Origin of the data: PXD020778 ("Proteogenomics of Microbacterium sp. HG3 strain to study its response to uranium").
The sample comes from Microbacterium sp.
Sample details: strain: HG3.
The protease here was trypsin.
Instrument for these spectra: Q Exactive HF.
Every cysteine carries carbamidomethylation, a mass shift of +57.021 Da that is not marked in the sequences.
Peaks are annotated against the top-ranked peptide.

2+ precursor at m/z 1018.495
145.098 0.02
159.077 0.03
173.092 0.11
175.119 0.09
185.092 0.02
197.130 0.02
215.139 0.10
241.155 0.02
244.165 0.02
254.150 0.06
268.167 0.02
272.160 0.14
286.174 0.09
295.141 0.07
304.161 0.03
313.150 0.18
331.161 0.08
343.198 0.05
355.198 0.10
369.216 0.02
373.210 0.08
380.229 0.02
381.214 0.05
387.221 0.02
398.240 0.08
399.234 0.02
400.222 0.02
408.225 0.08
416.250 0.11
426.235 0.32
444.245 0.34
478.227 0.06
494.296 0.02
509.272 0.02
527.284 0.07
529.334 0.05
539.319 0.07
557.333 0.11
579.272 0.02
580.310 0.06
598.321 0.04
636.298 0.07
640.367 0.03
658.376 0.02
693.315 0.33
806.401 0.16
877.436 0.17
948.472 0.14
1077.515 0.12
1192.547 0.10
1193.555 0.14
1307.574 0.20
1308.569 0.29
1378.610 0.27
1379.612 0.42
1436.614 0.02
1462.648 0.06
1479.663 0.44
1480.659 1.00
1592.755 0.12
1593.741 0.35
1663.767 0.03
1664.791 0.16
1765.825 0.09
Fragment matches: y1 +R = 175.119, y2 +E = 304.161, y4 +SS = 478.227, y5 +T = 579.272, y6 +G = 636.298, y7 +G = 693.315, y8 +L = 806.401, y9 +A = 877.436, y10 +A = 948.472, y11 +E = 1077.515, y12 +D = 1192.547, y13 +D = 1307.574, y14 +A = 1378.610, y15 +T = 1479.663, y16 +I = 1592.755, y17 +A = 1663.767, b2 +TG = 159.077, b3 +I = 272.160, b4 +T = 373.210, b5 +A = 444.245, b6 +I = 557.333, b7 +T = 658.376, b3-H2O = 254.150, b4-H2O = 355.198, b5-H2O = 426.235, b6-H2O = 539.319, b7-H2O = 640.367, a3 = 244.165, a5 = 416.250, a6 = 529.334, internal TA-CO = 145.098, internal TA = 173.092, internal IT-H2O = 197.130, internal IT = 215.139, internal ITA-H2O = 268.167, internal ITA = 286.174, internal GITA = 343.198, internal TAIT = 387.221, y12 isotope = 1193.555, y13 isotope = 1308.569, y14 isotope = 1379.612
Best candidate: TGITAITADDEAALGGTSSER (almost certain, 99%)
Mods: none | Molecular formula: C82H138N24O36 | Calculated mass: 2034.9706 Da